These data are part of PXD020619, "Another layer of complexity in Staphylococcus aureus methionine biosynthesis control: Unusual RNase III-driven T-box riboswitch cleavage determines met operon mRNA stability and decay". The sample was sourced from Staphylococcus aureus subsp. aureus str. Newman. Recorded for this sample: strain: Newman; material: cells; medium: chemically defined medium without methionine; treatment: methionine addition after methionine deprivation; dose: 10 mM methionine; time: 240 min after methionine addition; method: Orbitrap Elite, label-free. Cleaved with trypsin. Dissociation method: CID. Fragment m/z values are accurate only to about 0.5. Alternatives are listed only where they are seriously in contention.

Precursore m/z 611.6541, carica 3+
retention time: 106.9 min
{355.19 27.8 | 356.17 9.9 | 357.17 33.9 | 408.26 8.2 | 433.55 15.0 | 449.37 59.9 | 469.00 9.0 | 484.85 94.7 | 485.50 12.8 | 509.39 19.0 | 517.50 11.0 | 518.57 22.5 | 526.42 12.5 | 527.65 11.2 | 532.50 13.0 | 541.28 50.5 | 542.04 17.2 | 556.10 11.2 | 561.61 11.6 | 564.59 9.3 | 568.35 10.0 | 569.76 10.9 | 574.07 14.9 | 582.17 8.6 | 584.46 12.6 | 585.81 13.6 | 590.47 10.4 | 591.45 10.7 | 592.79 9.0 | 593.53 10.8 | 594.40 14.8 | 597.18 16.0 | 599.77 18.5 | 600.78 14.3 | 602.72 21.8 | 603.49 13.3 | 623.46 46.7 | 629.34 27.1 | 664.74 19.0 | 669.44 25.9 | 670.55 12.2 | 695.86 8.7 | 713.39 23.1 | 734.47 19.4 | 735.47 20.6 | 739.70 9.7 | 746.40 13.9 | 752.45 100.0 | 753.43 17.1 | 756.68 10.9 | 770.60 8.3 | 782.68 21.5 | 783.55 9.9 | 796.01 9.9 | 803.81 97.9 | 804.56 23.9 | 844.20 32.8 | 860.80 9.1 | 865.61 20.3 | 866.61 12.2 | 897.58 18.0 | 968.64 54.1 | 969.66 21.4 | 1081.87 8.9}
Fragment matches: 408.26 = y3, 509.39 = y4, 623.46 = y5, 752.45 = y6, 865.61 = y7, 433.55 = y7++, 469.00 = y8++, 526.42 = y9++, 669.44 = b5, 897.58 = b7, 449.37 = b7++, 968.64 = b8, 484.85 = b8++, 541.28 = b9++, 713.39 = b12++, 770.60 = b13++, 844.20 = b14++, 734.47 = y6-H2O, 735.47 = y6-NH3, 670.55 = b5 isotope, 753.43 = y6 isotope, 866.61 = y7 isotope, 969.66 = b8 isotope
First choice: (+57.02)-VRQDILDAIENTNFK
Estimated confidence: low, 50%
Alternatives: VRQD(+57.02)ILDAIENTNFK, very low, 15%
Neutral mass: 1831.940 Da